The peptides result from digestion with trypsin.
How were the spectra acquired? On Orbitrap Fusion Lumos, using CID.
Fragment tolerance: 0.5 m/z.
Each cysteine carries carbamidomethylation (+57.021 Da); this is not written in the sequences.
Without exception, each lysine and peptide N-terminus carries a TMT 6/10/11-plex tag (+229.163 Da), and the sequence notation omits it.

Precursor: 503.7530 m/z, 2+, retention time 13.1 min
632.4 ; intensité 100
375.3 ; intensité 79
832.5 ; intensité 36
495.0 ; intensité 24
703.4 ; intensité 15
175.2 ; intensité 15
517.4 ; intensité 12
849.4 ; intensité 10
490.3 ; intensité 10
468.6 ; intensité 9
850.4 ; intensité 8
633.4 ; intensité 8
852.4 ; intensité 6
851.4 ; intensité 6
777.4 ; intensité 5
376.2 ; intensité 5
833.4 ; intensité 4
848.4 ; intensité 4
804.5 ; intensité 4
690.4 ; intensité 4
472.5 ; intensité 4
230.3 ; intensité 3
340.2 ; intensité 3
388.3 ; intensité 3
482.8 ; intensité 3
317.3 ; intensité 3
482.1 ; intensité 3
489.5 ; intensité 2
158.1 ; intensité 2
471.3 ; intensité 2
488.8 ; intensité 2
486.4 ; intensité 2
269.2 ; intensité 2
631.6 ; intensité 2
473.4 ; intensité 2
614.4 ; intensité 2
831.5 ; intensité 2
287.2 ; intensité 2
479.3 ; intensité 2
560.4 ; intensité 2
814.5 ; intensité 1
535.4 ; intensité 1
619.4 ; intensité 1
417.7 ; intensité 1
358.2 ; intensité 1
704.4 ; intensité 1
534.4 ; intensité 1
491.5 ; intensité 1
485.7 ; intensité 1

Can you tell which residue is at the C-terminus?
It is arginine (R).

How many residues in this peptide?
It has 7 residues.

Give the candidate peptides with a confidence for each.
SAEDAER, 99%

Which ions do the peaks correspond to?
y1-NH3	158.1
y1	175.2
b1	317.3
y3	375.3
y3 isotope	376.2
b2	388.3
a3	489.5
y4	490.3
y4 isotope	491.5
prec-H2O²⁺	495.0
b3	517.4
b4	632.4
b4 isotope	633.4
y6	690.4
b5	703.4
b5 isotope	704.4
a6	804.5
b6	832.5
b6 isotope	833.4

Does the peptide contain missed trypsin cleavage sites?
Count: 0.

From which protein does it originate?
Pre-mRNA-splicing factor SYF2 (SYF2, O95926), residues 104 to 110; it is shared, with other genes numbering 1.

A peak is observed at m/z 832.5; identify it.
The ion at m/z 832.5 is b6, corresponding to the first 6 residues (SAEDAE), charge 1+.

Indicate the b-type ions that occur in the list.
b1, b2, b3, b4, b5 and b6.